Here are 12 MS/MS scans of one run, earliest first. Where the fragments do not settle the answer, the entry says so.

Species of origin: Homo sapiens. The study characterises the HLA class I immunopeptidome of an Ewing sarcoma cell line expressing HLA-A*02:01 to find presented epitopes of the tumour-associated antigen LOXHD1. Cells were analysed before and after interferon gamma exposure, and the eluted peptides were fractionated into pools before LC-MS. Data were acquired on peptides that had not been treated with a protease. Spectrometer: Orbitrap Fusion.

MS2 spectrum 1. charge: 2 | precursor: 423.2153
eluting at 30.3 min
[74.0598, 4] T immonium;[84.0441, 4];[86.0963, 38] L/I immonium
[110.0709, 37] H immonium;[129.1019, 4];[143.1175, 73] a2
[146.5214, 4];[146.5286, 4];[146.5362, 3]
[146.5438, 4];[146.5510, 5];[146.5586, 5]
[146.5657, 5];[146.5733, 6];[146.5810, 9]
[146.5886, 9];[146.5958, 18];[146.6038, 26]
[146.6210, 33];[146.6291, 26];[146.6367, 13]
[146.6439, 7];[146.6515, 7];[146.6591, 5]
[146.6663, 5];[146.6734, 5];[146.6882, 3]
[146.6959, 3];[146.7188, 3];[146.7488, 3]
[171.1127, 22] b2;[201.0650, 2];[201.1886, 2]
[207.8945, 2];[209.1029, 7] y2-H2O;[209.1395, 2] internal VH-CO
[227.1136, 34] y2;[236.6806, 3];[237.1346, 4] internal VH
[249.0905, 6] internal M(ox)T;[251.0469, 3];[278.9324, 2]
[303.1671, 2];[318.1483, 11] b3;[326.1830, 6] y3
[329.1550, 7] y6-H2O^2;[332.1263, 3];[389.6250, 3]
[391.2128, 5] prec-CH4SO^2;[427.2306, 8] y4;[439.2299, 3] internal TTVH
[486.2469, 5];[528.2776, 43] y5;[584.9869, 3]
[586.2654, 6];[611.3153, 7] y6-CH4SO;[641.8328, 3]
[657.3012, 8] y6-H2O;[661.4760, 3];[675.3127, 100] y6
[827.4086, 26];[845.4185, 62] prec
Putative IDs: {"GLM(ox)TTVHA": "strong"}
Elemental formula: C35H60N10O12S
Calculated mass: 844.4113 Da

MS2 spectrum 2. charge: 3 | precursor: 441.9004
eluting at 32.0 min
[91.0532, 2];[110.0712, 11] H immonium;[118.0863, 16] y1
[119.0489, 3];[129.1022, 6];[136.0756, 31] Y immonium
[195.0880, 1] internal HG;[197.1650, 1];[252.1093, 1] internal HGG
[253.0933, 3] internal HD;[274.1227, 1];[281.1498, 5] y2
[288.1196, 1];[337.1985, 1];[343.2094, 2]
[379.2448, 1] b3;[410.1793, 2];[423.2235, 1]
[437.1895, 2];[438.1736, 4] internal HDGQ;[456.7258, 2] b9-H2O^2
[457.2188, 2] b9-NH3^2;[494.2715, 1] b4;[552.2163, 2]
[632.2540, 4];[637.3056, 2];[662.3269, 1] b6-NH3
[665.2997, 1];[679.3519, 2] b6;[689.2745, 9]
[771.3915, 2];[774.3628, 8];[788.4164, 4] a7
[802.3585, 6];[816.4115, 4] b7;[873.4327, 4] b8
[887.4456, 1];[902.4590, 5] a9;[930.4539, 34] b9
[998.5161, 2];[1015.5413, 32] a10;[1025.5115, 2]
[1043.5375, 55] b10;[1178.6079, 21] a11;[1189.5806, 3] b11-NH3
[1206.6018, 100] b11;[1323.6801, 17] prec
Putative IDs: {"KIHDGQHGGIYV": "very strong"}
Elemental formula: C59H90N18O17
Calculated mass: 1322.6731 Da

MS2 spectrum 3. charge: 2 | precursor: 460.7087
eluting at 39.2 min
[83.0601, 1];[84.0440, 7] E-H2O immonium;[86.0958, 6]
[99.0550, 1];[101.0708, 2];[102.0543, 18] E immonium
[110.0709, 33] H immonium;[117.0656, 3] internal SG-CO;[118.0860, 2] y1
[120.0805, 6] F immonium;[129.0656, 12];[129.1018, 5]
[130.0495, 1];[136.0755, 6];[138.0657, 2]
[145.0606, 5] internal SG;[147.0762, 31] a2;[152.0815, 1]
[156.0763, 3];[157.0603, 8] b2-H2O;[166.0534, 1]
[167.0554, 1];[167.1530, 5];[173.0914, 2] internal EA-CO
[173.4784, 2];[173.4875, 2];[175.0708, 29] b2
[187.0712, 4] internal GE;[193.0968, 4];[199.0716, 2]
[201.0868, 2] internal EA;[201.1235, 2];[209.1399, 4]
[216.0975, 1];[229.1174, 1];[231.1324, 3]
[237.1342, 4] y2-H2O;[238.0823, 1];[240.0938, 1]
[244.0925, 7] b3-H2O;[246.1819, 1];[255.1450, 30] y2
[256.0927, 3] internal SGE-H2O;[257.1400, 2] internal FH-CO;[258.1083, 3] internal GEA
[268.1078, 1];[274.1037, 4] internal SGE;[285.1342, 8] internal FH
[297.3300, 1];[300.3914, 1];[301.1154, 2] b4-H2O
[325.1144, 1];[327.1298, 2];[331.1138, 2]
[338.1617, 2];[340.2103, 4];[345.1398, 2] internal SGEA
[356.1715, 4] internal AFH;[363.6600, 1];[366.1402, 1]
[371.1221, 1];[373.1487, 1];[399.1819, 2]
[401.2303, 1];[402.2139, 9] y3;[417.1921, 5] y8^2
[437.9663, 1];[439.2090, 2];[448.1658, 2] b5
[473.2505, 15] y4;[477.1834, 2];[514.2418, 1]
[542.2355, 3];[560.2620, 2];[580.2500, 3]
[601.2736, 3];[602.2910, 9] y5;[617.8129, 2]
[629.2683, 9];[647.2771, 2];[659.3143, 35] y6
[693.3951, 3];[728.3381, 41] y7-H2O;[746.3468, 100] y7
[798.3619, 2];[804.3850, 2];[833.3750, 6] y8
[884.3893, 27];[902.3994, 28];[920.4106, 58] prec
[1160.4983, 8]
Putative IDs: {"SSSGEAFHV": "very strong"}
Elemental formula: C39H57N11O15
Calculated mass: 919.4036 Da

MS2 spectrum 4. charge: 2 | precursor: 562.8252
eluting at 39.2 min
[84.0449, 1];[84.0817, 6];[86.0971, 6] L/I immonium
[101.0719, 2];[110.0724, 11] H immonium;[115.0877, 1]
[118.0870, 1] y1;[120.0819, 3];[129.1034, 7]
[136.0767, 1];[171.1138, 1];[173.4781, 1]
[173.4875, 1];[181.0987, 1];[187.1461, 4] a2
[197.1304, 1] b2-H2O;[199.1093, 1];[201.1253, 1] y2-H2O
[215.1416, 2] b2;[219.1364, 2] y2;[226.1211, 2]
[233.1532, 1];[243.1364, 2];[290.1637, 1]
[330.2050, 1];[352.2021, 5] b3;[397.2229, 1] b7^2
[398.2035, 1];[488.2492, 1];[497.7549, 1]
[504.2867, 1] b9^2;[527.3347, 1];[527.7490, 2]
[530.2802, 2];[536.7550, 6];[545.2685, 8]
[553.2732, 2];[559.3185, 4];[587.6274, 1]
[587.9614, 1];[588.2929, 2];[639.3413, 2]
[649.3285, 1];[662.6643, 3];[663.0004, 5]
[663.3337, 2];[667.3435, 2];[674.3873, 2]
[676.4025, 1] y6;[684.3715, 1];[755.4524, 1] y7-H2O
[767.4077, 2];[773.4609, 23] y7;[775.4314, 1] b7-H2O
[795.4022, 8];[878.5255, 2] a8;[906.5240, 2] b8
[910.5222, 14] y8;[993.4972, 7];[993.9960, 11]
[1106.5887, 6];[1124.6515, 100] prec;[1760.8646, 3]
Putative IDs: {"TLHPRTSITV": "very strong"}
Elemental formula: C49H85N15O15
Calculated mass: 1123.6350 Da

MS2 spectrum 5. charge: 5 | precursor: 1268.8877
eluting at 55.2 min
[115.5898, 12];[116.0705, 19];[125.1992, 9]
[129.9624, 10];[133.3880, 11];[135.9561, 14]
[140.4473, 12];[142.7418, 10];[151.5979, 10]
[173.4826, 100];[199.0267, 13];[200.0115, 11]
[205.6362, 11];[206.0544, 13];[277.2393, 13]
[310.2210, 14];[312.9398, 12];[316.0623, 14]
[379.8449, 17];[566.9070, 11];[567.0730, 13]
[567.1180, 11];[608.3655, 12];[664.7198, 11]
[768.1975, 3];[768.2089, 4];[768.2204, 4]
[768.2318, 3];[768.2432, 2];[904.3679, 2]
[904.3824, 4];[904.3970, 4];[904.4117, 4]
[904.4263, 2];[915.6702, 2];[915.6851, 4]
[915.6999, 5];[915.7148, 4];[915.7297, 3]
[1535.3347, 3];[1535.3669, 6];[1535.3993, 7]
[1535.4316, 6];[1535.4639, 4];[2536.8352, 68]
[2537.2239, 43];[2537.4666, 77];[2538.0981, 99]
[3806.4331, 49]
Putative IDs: unknown

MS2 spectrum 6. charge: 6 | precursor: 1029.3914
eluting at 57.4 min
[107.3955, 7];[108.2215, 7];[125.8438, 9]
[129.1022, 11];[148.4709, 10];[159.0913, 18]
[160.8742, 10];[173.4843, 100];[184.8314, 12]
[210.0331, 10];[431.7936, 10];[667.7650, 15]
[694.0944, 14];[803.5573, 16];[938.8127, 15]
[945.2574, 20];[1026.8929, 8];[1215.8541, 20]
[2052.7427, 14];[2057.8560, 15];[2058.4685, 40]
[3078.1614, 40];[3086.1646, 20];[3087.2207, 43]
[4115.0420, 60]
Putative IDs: unknown

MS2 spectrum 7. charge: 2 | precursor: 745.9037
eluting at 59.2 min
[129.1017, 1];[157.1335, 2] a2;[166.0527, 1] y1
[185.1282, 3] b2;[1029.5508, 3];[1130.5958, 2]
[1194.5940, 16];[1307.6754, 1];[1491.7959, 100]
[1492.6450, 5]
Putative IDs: {"ALLPSVKEDKMLM(ox)": "weak", "ALLPSVKEDKM(ox)LM": "very weak"}
The peaks do not settle the modification site.

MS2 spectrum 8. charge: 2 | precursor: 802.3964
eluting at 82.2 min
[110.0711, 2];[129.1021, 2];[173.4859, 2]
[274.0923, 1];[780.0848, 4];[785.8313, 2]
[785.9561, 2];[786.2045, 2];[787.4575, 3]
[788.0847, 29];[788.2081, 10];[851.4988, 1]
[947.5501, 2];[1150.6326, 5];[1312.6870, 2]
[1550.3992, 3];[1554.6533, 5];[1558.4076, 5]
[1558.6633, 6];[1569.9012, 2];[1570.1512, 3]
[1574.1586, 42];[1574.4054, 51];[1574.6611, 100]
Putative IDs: not identified

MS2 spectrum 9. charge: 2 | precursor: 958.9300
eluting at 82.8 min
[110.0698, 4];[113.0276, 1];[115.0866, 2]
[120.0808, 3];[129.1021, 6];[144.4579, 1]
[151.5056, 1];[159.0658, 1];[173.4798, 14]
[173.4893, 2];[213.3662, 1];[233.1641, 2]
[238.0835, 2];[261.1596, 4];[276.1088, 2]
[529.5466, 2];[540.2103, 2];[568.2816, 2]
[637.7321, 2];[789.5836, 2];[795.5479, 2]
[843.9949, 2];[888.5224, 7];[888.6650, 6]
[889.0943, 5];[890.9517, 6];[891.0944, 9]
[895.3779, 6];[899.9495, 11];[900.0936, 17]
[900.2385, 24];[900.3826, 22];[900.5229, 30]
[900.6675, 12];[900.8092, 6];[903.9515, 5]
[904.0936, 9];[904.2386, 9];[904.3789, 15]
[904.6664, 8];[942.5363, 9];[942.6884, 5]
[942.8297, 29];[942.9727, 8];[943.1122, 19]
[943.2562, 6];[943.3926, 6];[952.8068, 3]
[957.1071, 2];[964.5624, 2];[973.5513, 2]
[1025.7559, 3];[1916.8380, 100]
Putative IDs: no reliable match

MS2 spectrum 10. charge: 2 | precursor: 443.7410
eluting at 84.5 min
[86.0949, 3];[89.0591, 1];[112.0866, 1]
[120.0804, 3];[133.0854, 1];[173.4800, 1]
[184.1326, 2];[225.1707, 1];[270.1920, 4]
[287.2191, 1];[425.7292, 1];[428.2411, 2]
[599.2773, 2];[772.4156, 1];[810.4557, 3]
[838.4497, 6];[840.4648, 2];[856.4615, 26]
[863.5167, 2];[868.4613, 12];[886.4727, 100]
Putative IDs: none found

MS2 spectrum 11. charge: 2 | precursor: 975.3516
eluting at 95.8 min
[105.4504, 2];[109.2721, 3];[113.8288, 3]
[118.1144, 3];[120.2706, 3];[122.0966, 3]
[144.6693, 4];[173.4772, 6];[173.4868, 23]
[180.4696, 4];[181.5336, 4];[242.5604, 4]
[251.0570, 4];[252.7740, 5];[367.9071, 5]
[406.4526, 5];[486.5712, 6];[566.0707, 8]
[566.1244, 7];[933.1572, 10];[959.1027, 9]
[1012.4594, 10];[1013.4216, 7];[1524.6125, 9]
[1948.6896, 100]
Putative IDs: not identified

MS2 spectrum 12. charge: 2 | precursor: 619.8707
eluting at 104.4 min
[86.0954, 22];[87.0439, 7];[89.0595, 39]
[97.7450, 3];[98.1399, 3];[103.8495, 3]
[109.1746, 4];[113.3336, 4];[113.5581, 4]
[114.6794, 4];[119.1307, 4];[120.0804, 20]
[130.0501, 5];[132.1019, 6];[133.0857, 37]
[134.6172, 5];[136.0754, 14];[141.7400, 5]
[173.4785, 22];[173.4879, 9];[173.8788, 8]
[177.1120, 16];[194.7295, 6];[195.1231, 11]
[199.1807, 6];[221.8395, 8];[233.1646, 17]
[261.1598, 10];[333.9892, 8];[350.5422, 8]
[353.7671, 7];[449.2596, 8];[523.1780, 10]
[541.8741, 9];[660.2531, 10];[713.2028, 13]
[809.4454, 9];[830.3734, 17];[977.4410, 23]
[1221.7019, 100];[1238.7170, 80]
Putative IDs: unknown